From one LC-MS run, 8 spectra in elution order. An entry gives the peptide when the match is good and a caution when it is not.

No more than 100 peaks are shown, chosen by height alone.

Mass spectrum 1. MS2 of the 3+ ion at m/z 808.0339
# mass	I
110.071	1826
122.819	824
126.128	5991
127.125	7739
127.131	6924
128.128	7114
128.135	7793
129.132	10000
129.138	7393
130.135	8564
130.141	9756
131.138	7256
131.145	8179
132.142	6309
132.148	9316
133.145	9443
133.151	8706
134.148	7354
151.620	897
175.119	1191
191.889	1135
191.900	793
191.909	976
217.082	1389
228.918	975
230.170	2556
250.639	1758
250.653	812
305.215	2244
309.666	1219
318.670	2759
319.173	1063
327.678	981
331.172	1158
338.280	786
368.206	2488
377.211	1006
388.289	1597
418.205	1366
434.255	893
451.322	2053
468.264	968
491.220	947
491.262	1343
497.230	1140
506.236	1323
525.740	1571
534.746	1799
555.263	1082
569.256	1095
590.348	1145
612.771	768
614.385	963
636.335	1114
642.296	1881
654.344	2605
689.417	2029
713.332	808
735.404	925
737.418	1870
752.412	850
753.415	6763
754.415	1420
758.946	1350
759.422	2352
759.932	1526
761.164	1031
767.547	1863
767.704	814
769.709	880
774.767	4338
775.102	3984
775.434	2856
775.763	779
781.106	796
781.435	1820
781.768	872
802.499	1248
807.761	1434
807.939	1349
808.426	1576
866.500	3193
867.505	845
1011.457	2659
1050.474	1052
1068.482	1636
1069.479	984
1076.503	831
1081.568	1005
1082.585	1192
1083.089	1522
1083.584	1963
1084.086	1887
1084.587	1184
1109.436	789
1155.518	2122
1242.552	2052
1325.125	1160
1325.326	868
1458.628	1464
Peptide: (tmtpro)-M(ox)TTVLSESSGPSNASHSSS(ph)R
Assignment confidence: 50%
Close rivals: (tmtpro)-M(ox)TTVLSESSGPSNASHSS(ph)SR 40%; (tmtpro)-M(ox)TTVLSESSGPSNASHS(ph)SSR 10%
Localization is not certain.
Fragment assignments (best match): immonium H (110.071), reporter (126.128), reporter (127.125), reporter (127.131), reporter (128.128), reporter (128.135), reporter (129.132), reporter (129.138), reporter (130.135), reporter (130.141), reporter (131.138), reporter (131.145), reporter (132.142), reporter (132.148), reporter (133.145), reporter (133.151), reporter (134.148), y1 (175.119), whole tag (305.215), y3-H3PO4 (331.172), y4-H3PO4 (418.205), y10-H3PO4²⁺ (506.236), y11-H3PO4²⁺ (534.746), y5-H3PO4 (555.263), b3-CH4SO (590.348), b3-H2O (636.335), y6-H3PO4 (642.296), b3 (654.344), b4-CH4SO (689.417), y7-H3PO4 (713.332), b4-H2O (735.404), b4 (753.415), b4+i (754.415), b5-CH4SO (802.499), b5 (866.500), b5+i (867.505), y10-H3PO4 (1011.457), y11-H3PO4 (1068.482), y11-H3PO4+i (1069.479), b7 (1082.585), y10 (1109.436), y12-H3PO4 (1155.518), y13-H3PO4 (1242.552), y15-H3PO4 (1458.628)

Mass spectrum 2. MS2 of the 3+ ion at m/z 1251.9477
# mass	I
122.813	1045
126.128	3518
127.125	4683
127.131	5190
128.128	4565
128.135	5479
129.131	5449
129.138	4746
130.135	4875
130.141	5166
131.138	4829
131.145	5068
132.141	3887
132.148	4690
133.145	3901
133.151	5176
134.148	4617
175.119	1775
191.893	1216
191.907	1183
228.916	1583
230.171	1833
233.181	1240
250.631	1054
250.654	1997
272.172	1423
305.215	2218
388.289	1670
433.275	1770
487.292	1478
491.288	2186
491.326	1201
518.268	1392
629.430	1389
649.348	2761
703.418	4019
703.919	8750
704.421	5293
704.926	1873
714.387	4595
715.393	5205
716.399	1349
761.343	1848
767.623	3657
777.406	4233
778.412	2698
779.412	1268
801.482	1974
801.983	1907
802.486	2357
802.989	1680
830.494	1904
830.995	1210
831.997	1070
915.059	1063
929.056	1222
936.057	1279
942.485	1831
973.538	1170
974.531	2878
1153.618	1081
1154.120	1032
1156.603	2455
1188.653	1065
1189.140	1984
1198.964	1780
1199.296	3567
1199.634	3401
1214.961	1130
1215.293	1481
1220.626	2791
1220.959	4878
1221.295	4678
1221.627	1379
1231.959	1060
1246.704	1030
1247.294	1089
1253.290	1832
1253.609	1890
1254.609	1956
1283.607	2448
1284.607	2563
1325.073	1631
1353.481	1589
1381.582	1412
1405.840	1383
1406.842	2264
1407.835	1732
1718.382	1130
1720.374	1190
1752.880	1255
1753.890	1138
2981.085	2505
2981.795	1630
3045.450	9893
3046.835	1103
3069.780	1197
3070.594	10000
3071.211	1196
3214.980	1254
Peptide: (tmtpro)-QSEQPVK(tmtpro)PVGPVM(ox)DDAAPEDSAS(ph)PVSQQR
Assignment confidence: 65%
Close rivals: (tmtpro)-QSEQPVK(tmtpro)PVGPVM(ox)DDAAPEDS(ph)ASPVSQQR 20%
Localization is not certain.
Fragment assignments (best match): reporter (126.128), reporter (127.125), reporter (127.131), reporter (128.128), reporter (128.135), reporter (129.131), reporter (129.138), reporter (130.135), reporter (130.141), reporter (131.138), reporter (131.145), reporter (132.141), reporter (132.148), reporter (133.145), reporter (133.151), reporter (134.148), y1 (175.119), y4-H2O²⁺ (250.631), whole tag (305.215), b1 (433.275), y4 (518.268), b3 (649.348), b7²⁺ (703.418), y6 (714.387), b4 (777.406), b4+i (778.412), b4+2i (779.412), b9²⁺ (801.482), b9²⁺+i (801.983), b9²⁺+2i (802.486), b9²⁺+3i (802.989), b7 (1405.840), b7+i (1406.842), b7+2i (1407.835)

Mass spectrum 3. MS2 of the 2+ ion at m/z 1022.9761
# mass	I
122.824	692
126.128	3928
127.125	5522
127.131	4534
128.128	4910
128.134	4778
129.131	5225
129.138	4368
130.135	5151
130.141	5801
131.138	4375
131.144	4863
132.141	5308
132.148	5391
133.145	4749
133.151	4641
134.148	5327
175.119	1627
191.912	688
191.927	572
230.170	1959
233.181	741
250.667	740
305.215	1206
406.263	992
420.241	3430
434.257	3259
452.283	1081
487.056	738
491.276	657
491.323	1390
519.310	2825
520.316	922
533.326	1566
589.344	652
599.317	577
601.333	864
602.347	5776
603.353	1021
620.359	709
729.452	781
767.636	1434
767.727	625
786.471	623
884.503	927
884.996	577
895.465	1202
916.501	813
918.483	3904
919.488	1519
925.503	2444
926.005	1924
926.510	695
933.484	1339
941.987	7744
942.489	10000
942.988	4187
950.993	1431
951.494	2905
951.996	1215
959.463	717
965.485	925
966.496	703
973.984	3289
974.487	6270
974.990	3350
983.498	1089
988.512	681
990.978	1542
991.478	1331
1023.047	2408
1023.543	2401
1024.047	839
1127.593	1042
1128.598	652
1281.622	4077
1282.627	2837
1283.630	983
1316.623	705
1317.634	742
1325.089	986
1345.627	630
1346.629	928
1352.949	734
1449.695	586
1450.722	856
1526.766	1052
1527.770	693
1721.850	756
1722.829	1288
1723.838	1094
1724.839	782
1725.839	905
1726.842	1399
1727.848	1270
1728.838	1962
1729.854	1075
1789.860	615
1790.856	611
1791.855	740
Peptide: (tmtpro)-EVS(ph)PMSAPNM(ox)PSIER
Assignment confidence: 85%
Close rivals: something unlisted 15%
Bond coverage: 6 of 14
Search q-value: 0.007
Fragment assignments: reporter (126.128), reporter (127.125), reporter (127.131), reporter (128.128), reporter (128.134), reporter (129.131), reporter (129.138), reporter (130.135), reporter (130.141), reporter (131.138), reporter (131.144), reporter (132.141), reporter (132.148), reporter (133.145), reporter (133.151), reporter (134.148), y1 (175.119), whole tag (305.215), a1 (406.263), b1 (434.257), b2 (533.326), y5 (601.333), b3-H3PO4 (602.347), b3-H3PO4+i (603.353), y8-CH4SO (895.465), y8 (959.463), y9-CH4SO (966.496), parent-H3PO4²⁺ (973.984), parent-H3PO4²⁺+i (974.487), parent-H3PO4²⁺+2i (974.990), b7-H3PO4 (988.512), parent-CH4SO²⁺ (990.978), parent-CH4SO²⁺+i (991.478), y12-CH4SO (1281.622), y12-CH4SO+i (1282.627), y12-CH4SO+2i (1283.630), y12 (1345.627), y12+i (1346.629)

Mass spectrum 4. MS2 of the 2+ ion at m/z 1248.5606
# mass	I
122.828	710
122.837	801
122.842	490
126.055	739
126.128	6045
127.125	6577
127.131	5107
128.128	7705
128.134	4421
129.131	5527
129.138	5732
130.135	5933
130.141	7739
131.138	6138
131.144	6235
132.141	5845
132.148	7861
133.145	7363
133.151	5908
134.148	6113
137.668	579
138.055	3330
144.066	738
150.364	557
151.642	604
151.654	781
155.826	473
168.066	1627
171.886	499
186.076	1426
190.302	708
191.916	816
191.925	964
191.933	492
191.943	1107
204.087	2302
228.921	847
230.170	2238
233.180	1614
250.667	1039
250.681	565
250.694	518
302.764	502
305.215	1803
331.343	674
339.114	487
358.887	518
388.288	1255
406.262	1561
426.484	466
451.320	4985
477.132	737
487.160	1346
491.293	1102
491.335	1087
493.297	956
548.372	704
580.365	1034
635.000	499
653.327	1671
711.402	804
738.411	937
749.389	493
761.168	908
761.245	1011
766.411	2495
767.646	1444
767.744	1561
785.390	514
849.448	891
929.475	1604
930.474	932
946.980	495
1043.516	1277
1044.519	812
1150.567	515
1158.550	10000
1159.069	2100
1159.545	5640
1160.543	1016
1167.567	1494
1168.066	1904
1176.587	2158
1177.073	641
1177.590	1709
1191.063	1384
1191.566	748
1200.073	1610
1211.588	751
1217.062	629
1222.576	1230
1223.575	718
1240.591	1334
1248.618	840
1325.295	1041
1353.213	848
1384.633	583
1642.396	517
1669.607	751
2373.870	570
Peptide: (tmtpro)-TSC(cam)LYNDPEM(ox)S(ph)SMEK(tmtpro)
Assignment confidence: 50%
Close rivals: (tmtpro)-TSC(cam)LYNDPEM(ox)SS(ph)MEK(tmtpro) 45%
Localization is not certain.
Fragment assignments (best match): reporter (126.128), reporter (127.125), reporter (127.131), reporter (128.128), reporter (128.134), reporter (129.131), reporter (129.138), reporter (130.135), reporter (130.141), reporter (131.138), reporter (131.144), reporter (132.141), reporter (132.148), reporter (133.145), reporter (133.151), reporter (134.148), whole tag (305.215), b1 (406.262), y1 (451.320), b2 (493.297), y2 (580.365), b3 (653.327), y3 (711.402), a4 (738.411), b4 (766.411), b5 (929.475), b5+i (930.474), b6 (1043.516), b6+i (1044.519), b7 (1158.550), b7+i (1159.545), b7+2i (1160.543), y8-H3PO4 (1240.591), b9 (1384.633)

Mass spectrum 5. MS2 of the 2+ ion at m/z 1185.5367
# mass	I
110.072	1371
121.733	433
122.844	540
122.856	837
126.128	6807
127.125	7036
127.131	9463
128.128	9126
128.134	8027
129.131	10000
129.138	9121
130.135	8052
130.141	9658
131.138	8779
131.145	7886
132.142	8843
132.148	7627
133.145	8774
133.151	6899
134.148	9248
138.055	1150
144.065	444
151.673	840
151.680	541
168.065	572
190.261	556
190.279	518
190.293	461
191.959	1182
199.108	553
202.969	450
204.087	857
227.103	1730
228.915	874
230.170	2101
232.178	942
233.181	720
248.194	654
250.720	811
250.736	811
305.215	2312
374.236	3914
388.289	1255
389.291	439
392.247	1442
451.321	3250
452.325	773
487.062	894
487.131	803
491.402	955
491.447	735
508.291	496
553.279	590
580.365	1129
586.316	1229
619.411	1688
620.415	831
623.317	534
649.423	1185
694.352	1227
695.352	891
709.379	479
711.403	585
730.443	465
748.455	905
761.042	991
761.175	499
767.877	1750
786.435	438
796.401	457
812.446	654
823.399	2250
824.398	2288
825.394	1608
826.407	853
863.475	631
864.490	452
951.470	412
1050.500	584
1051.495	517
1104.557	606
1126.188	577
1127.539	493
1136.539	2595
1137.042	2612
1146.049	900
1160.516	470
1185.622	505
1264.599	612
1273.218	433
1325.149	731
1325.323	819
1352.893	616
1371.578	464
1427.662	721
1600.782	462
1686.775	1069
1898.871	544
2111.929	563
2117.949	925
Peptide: (tmtpro)-S(ph)PDTSAYC(cam)YETMEK(tmtpro)
Assignment confidence: 98%
Bond coverage: 9 of 13
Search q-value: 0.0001
Fragment assignments: reporter (126.128), reporter (127.125), reporter (127.131), reporter (128.128), reporter (128.134), reporter (129.131), reporter (129.138), reporter (130.135), reporter (130.141), reporter (131.138), reporter (131.145), reporter (132.142), reporter (132.148), reporter (133.145), reporter (133.151), reporter (134.148), whole tag (305.215), y1 (451.321), y1+i (452.325), y2 (580.365), b3-H3PO4 (586.316), y3 (711.403), y4 (812.446), y6 (1104.557), parent-H3PO4²⁺ (1136.539), parent-H3PO4²⁺+i (1137.042), y7 (1264.599), y8 (1427.662), y11 (1686.775), y13 (1898.871)

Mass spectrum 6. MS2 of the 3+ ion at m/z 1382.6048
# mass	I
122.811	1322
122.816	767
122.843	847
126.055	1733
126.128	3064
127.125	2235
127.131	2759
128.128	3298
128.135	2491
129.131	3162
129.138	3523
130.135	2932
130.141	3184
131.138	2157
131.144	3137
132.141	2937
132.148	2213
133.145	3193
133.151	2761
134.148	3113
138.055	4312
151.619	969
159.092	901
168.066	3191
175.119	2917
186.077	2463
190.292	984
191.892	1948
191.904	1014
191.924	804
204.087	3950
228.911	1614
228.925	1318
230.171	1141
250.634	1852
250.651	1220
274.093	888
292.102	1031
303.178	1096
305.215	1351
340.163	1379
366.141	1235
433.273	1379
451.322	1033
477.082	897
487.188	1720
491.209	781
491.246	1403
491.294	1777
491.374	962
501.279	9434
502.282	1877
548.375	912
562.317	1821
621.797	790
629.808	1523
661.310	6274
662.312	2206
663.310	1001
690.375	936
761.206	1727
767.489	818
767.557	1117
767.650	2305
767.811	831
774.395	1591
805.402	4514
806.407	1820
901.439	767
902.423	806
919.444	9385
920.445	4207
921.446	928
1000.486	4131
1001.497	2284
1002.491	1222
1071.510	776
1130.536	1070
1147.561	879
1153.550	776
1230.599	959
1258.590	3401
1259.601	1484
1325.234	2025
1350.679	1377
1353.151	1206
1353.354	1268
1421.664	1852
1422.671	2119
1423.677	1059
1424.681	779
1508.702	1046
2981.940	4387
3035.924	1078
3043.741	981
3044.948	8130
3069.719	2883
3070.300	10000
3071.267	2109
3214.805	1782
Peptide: (tmtpro)-GAEQDNPNQYSWGENYAASSGLM(ox)STS(ph)PELC(cam)PTQR
Assignment confidence: 60%
Close rivals: (tmtpro)-GAEQDNPNQYSWGENYAASSGLM(ox)S(ph)TSPELC(cam)PTQR 10%; (tmtpro)-GAEQDNPNQYSWGENYAASSGLM(ox)ST(ph)SPELC(cam)PTQR 10%; something unlisted 20%
Localization is not certain.
Fragment assignments (best match): reporter (126.128), reporter (127.125), reporter (127.131), reporter (128.128), reporter (128.135), reporter (129.131), reporter (129.138), reporter (130.135), reporter (130.141), reporter (131.138), reporter (131.144), reporter (132.141), reporter (132.148), reporter (133.145), reporter (133.151), reporter (134.148), immonium W (159.092), y1 (175.119), y2 (303.178), whole tag (305.215), int. PNQ (340.163), b2 (433.273), y4 (501.279), y4+i (502.282), b3 (562.317), y5 (661.310), y5+i (662.312), y5+2i (663.310), b4 (690.375), y6 (774.395), b5 (805.402), b5+i (806.407), b6-H2O (901.439), b6-NH3 (902.423), b6 (919.444), b6+i (920.445), b6+2i (921.446), y8 (1000.486), y8+i (1001.497), b8 (1130.536), a9 (1230.599), b9 (1258.590), b9+i (1259.601), b10 (1421.664), b10+i (1422.671), b10+2i (1423.677), b10+3i (1424.681), b11 (1508.702)

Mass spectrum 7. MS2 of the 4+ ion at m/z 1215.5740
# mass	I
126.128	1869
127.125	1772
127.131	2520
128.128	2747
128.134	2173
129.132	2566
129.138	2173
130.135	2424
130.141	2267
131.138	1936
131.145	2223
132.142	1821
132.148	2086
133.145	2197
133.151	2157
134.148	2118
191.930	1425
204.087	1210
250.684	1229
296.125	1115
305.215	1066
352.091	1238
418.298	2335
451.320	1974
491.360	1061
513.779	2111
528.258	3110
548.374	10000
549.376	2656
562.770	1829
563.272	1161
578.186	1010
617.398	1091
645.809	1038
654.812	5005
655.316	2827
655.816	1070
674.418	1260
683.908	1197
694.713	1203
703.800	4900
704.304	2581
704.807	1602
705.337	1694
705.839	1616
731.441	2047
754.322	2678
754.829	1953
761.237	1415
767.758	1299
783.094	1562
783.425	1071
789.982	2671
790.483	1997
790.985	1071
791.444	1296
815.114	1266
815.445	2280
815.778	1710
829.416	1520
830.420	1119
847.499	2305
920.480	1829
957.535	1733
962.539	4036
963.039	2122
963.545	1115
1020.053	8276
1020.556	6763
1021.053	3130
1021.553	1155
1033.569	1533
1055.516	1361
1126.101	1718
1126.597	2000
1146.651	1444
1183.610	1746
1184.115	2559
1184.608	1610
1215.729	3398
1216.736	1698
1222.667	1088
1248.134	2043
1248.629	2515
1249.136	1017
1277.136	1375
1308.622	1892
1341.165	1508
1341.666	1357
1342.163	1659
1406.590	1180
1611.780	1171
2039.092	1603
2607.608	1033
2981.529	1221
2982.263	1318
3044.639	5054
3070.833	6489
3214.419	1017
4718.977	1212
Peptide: (tmtpro)-LGC(cam)GVELIK(tmtpro)DTEDPDDEGEGEDGLSITPSS(ph)PEGGS(ph)PK(tmtpro)
Assignment confidence: 99%
Bond coverage: 19 of 36
Fragment assignments: reporter (126.128), reporter (127.125), reporter (127.131), reporter (128.128), reporter (128.134), reporter (129.132), reporter (129.138), reporter (130.135), reporter (130.141), reporter (131.138), reporter (131.145), reporter (132.142), reporter (132.148), reporter (133.145), reporter (133.151), reporter (134.148), whole tag (305.215), int. PSS(ph) (352.091), b1 (418.298), y1 (451.320), y7²⁺ (528.258), y2 (548.374), y2+i (549.376), y8-H3PO4²⁺ (562.770), y8-H3PO4²⁺+i (563.272), int. PSS(ph)PE (578.186), y3-H3PO4 (617.398), y10-H3PO4²⁺ (654.812), y10-H3PO4²⁺+i (655.316), y10-H3PO4²⁺+2i (655.816), y4-H3PO4 (674.418), y10²⁺ (703.800), y10²⁺+i (704.304), y10²⁺+2i (704.807), y11-H3PO4²⁺ (705.337), y11-H3PO4²⁺+i (705.839), y5-H3PO4 (731.441), y11²⁺ (754.322), y11²⁺+i (754.829), b9²⁺ (789.982), b9²⁺+i (790.483), b9²⁺+2i (790.985), b5 (791.444), y5 (829.416), y5+i (830.420), b10²⁺ (847.499), b6 (920.480), y7-H3PO4 (957.535), b12²⁺ (962.539), b12²⁺+i (963.039), b12²⁺+2i (963.545), b13²⁺ (1020.053), b13²⁺+i (1020.556), b13²⁺+2i (1021.053), b13²⁺+3i (1021.553), b7 (1033.569), y7 (1055.516), b15²⁺ (1126.101), b15²⁺+i (1126.597), b8 (1146.651), b16²⁺ (1183.610), b16²⁺+i (1184.115), b16²⁺+2i (1184.608), b17²⁺ (1248.134), b17²⁺+i (1248.629), b17²⁺+2i (1249.136), y10-H3PO4 (1308.622), b19²⁺ (1341.165), b19²⁺+i (1341.666), b19²⁺+2i (1342.163), y10 (1406.590), b13 (2039.092)

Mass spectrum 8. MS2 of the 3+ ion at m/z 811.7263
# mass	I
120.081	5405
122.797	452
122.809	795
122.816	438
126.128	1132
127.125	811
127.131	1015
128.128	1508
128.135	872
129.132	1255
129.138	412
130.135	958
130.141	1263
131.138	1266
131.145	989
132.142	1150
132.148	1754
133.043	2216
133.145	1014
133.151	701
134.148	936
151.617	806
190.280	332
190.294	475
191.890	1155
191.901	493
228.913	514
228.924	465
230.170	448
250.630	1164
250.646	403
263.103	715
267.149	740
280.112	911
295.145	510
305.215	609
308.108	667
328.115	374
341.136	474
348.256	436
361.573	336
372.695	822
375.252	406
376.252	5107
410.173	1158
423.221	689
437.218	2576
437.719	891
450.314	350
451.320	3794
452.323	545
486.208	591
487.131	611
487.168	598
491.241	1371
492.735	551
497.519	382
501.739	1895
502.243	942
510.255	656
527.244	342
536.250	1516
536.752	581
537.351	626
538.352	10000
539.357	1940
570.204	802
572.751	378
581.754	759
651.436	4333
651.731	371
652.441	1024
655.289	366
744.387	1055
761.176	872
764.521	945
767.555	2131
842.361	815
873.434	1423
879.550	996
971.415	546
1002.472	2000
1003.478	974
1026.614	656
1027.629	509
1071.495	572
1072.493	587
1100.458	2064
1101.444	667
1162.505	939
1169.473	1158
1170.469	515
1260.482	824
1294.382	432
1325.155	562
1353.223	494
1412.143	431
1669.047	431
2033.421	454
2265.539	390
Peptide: (tmtpro)-APS(ph)SDEEC(cam)FFDLLSK(tmtpro)
Assignment confidence: 55%
Close rivals: (tmtpro)-APSS(ph)DEEC(cam)FFDLLSK(tmtpro) 45%
Localization is not certain.
Fragment assignments (best match): immonium F (120.081), reporter (126.128), reporter (127.125), reporter (127.131), reporter (128.128), reporter (128.135), reporter (129.132), reporter (129.138), reporter (130.135), reporter (130.141), reporter (131.138), reporter (131.145), reporter (132.142), reporter (132.148), immonium C(cam) (133.043), reporter (133.145), reporter (133.151), reporter (134.148), int. FD (263.103), int. FF-CO (267.149), int. C(cam)F-CO (280.112), int. FF (295.145), whole tag (305.215), int. C(cam)F (308.108), a1 (348.256), b1 (376.252), int. FFD (410.173), y1 (451.320), y1+i (452.323), y2 (538.352), y2+i (539.357), int. C(cam)FFD (570.204), y3 (651.436), y3+i (652.441), b5-H3PO4 (744.387), y4 (764.521), b5 (842.361), b6-H3PO4 (873.434), y5 (879.550), b6 (971.415), b7-H3PO4 (1002.472), b7-H3PO4+i (1003.478), y6 (1026.614), b7 (1100.458), b8-H3PO4 (1162.505), b8 (1260.482)

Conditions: Sample from Mus musculus. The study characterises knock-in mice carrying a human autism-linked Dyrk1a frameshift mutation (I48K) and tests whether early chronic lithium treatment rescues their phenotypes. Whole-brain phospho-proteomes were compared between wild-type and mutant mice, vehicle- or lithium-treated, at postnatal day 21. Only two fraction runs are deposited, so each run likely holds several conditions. Sample details: material: whole brain; time: postnatal day 21; extract: phosphopeptide immunoaffinity enrichment. The protein sample was treated with trypsin for digestion. Tandem mass spectra were obtained on Orbitrap Fusion by means of HCD fragmentation.